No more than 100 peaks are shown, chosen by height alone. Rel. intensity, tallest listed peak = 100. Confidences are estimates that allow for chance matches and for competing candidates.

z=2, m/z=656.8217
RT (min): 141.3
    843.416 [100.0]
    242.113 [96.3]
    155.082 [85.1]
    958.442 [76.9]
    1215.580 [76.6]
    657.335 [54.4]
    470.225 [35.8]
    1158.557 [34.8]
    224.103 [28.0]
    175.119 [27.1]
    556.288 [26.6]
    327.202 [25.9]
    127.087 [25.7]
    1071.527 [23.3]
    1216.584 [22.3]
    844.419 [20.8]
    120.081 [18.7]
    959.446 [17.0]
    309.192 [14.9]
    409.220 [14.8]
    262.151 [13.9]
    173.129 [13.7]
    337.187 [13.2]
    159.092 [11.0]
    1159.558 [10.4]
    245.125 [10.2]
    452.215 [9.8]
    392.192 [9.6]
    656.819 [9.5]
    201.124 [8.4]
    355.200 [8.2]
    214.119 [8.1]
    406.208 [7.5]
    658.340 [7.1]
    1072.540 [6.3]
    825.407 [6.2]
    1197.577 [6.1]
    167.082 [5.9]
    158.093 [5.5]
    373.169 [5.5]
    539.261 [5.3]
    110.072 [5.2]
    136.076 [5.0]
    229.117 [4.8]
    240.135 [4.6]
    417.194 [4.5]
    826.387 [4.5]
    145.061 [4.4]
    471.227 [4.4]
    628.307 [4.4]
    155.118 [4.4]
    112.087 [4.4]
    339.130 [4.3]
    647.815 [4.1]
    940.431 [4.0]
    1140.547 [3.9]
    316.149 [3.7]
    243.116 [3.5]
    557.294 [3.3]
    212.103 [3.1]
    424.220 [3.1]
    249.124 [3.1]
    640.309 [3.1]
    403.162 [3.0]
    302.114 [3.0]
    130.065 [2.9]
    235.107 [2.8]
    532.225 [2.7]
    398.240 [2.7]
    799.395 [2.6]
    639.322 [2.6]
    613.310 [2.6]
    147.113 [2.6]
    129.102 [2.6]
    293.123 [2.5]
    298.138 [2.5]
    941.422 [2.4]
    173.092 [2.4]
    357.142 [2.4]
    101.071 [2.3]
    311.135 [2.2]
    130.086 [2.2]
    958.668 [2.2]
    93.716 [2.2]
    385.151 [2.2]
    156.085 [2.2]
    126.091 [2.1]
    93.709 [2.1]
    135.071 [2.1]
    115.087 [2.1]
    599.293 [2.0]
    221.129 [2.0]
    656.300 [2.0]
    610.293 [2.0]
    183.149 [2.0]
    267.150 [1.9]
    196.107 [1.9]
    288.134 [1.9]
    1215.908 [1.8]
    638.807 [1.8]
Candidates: {"PGSLDWTFFSR": "99%"}
Formula: C62H85N15O17; Calculated monoisotopic mass: 1311.6248 Da; Explained intensity: 84%; Cleavages seen: 9 of 10; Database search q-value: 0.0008; Observed mass: 1311.629 Da; Residues whose order the peaks leave open: W6-T7
Assignments: 175.119: y1 +R; 262.151: y2 +S; 409.220: y3 +F; 556.288: y4 +F; 843.416: y6 +WT; 958.442: y7 +D; 1071.527: y8 +L; 1158.557: y9 +S; 1215.580: y10 +G; 155.082: b2 +PG; 242.113: b3 +S; 355.200: b4 +L; 470.225: b5 +D; 158.093: y1-NH3; 245.125: y2-NH3; 392.192: y3-NH3; 539.261: y4-NH3; 639.322: y5-H2O; 640.309: y5-NH3; 825.407: y6-H2O; 826.387: y6-NH3; 940.431: y7-H2O; 941.422: y7-NH3; 1140.547: y9-H2O; 1197.577: y10-H2O; 599.293: y10-H2O^2+; 224.103: b3-H2O; 337.187: b4-H2O; 452.215: b5-H2O; 127.087: a2; 214.119: a3; 327.202: a4; 647.815: precursor-H2O^2+; 656.819: precursor^2+; 145.061: GS internal; 173.129: SL-CO internal; 201.124: SL internal; 221.129: TF-CO internal; 229.117: LD internal; 235.107: FS internal; 249.124: TF internal; 288.134: WT internal; 298.138: SLD-H2O internal; 302.114: DW internal; 316.149: SLD internal; 373.169: GSLD internal; 385.151: DWT-H2O internal; 403.162: DWT internal; 112.087: immonium R-NH3; 120.081: immonium F; 159.092: immonium W; 156.085: b2 isotope; 243.116: b3 isotope; 471.227: b5 isotope; 557.294: y4 isotope; 844.419: y6 isotope; 959.446: y7 isotope; 1159.558: y9 isotope; 1216.584: y10 isotope

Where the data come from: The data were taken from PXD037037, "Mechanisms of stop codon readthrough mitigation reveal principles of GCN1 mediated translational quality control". Organisms in this study: Caenorhabditis elegans and Homo sapiens. Enzymatic digestion was performed using trypsin. Instrument used: Q Exactive HF. Fragmentation used: HCD.